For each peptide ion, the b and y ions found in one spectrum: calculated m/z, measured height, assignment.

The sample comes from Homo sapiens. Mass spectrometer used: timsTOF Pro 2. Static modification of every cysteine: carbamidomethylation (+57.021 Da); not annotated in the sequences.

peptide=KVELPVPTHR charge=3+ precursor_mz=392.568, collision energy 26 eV
228.171=27 b2
312.178=31 y2
357.213=27 b3
413.226=45 y3
470.297=27 b4
510.278=100 y4
567.350=31 b5
609.347=23 y5
666.419=38 b6
706.399=21 y6

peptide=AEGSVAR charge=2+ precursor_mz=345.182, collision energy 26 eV
246.156=27 y2
345.140=56 b4
345.224=72 y3
432.257=100 y4
489.278=33 y5
618.321=52 y6

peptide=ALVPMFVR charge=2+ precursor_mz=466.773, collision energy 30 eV
284.197=15 b3
421.256=13 y3
512.290=10 b5
552.296=21 y4
649.349=100 y5
748.417=22 y6
861.502=5 y7

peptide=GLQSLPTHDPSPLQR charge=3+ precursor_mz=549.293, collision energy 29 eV
299.171=31 b3
475.246=55 y8++
513.314=49 y4
574.296=96 y10++
600.346=30 y5
630.838=49 y11++
674.354=100 y12++
697.388=83 b7
697.399=39 y6
738.384=59 y13++
812.426=45 y7
834.447=33 b8
949.474=23 b9
1050.533=53 y9
1133.559=28 b11
1147.585=50 y10